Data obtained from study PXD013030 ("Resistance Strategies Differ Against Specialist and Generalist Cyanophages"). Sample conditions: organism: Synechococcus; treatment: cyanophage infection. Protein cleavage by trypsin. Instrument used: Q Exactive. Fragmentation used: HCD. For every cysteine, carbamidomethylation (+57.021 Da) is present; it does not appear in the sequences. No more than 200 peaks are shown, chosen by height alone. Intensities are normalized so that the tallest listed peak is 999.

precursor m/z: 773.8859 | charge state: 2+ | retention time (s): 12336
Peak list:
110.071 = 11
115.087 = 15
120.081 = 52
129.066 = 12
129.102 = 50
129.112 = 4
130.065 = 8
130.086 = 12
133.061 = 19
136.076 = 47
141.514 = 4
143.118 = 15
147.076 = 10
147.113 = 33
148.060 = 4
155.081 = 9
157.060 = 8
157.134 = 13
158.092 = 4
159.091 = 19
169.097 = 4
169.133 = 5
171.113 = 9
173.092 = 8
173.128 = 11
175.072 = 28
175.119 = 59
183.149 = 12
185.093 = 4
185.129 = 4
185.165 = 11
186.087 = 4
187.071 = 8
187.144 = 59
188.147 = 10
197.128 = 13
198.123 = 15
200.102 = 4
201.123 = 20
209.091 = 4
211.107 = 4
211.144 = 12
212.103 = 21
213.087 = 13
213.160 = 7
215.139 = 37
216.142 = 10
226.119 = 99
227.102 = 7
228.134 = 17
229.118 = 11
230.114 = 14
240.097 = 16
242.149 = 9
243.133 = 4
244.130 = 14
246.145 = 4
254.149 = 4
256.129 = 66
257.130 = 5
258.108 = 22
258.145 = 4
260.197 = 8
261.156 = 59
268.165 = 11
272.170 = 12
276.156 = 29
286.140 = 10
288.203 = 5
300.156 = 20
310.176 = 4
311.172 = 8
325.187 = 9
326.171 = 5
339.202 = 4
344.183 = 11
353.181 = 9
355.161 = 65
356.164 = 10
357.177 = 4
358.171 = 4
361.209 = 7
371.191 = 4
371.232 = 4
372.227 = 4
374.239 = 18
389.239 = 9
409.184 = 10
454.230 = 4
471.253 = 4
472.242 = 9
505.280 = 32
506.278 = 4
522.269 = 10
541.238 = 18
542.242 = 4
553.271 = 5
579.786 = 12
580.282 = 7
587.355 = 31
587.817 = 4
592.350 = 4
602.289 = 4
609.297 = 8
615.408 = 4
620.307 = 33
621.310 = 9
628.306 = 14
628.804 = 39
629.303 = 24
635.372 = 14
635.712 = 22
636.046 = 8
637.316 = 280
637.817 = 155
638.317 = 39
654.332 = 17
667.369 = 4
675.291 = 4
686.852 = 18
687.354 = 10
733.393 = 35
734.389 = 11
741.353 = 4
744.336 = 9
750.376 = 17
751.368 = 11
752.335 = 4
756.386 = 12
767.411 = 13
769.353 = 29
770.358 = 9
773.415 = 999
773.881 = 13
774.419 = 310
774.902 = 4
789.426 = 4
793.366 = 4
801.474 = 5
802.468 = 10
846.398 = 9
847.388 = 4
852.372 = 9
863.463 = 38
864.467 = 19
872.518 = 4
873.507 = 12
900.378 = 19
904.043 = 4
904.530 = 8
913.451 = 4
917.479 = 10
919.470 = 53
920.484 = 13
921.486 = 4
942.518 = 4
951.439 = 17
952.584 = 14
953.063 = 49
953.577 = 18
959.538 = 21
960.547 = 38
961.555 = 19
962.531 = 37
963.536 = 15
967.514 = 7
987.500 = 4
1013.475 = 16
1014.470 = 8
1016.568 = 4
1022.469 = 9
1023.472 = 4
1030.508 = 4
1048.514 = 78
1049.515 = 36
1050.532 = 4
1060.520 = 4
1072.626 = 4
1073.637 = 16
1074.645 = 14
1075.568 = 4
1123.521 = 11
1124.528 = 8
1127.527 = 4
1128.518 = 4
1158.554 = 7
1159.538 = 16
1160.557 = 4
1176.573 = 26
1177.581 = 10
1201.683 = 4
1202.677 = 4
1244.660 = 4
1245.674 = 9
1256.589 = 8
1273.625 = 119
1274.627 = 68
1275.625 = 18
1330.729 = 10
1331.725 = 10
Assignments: 147.11 (y1 +K) | 261.16 (y2 +N) | 374.24 (y3 +I) | 505.28 (y4 +M) | 620.31 (y5 +D) | 733.39 (y6 +L) | 919.47 (y7 +W) | 1048.51 (y8 +E) | 1176.57 (y9 +Q) | 1273.63 (y10 +P) | 637.32 (y10^2+) | 686.85 (y11^2+ +V) | 175.07 (b2 +SS) | 371.19 (b4 +VP) | 129.10 (y1-H2O) | 130.09 (y1-NH3) | 244.13 (y2-NH3) | 1030.51 (y8-H2O) | 1158.55 (y9-H2O) | 1159.54 (y9-NH3) | 579.79 (y9-H2O^2+) | 1256.59 (y10-NH3) | 628.31 (y10-H2O^2+) | 628.80 (y10-NH3^2+) | 157.06 (b2-H2O) | 256.13 (b3-H2O) | 353.18 (b4-H2O) | 147.08 (a2) | 246.15 (a3) | 773.88 (prec^2+) | 169.13 (VP-CO internal) | 197.13 (VP internal) | 198.12 (PQ-CO internal) | 201.12 (LD-CO internal) | 226.12 (PQ internal) | 228.13 (IN internal) | 229.12 (LD internal) | 230.11 (QE-CO internal) | 240.10 (QE-H2O internal) | 258.11 (QE internal) | 325.19 (VPQ internal) | 355.16 (PQE internal) | 454.23 (VPQE internal) | 541.24 (PQEW internal) | 769.35 (PQEWLD internal) | 159.09 (imm W) | 257.13 (b3-H2O isotope) | 356.16 (PQE internal isotope) | 542.24 (PQEW internal isotope) | 580.28 (y9-H2O^2+ isotope) | 621.31 (y5 isotope) | 629.30 (y10-NH3^2+ isotope) | 637.82 (y10^2+ isotope) | 638.32 (y10^2+ 2nd isotope) | 687.35 (y11^2+ isotope) | 734.39 (y6 isotope) | 770.36 (PQEWLD internal isotope) | 1049.52 (y8 isotope) | 1177.58 (y9 isotope) | 1274.63 (y10 isotope) | 1275.63 (y10 2nd isotope)
Candidate peptides:
1. SSVPQEWLDMINK: almost certain, 99%
Modifications: none | Calculated monoisotopic mass: 1545.7497 Da | Share of listed intensity explained: 40% | Cleavages seen: 11 of 12 | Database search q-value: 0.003 | Precursor neutral mass: 1545.757 Da | Specificity: one end was not made by the enzyme | Stretches of unproven order: none